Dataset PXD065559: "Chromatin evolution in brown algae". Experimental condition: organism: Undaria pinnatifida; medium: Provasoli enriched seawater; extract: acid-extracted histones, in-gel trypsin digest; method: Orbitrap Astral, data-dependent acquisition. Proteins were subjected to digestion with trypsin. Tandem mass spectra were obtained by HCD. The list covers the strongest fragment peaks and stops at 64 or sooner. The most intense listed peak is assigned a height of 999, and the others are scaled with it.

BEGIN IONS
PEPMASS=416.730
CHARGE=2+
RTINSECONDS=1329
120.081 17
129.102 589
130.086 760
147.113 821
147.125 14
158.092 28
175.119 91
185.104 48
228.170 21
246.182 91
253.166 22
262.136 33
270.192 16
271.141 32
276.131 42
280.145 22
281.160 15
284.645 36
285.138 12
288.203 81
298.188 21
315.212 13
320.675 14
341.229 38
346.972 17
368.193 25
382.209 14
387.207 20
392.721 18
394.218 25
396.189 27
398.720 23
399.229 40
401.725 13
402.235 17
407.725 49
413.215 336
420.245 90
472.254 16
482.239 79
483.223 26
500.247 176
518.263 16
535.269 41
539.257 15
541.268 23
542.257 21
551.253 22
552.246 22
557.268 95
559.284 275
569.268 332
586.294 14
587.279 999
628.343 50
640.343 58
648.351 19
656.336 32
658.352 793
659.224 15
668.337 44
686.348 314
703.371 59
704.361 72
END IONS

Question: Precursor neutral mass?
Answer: 831.445 Da, i.e. (m/z − 1.00728) × 2.

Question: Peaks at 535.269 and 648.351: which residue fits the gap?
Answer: They sit 113.082 apart, and that matches leucine or isoleucine (L/I) (residue mass 113.084).

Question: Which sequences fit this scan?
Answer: [+27.9949]-RLDSSVK (confidence 90%)

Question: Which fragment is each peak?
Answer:
ion	m/z
y1-H2O	129.102
y1-NH3	130.086
y1	147.113
b1	185.104
y2-H2O	228.170
y2	246.182
a2	270.192
b2-NH3	281.160
b5-H2O++	285.138
b2	298.188
b3-NH3	396.189
y4-H2O	402.235
p-H2O++	407.725
b3	413.215
y4	420.245
a4	472.254
b4-H2O	482.239
b4-NH3	483.223
b4	500.247
y5	535.269
a5	559.284
b5-H2O	569.268
b5	587.279
y6	648.351
a6	658.352
b6-H2O	668.337
b6	686.348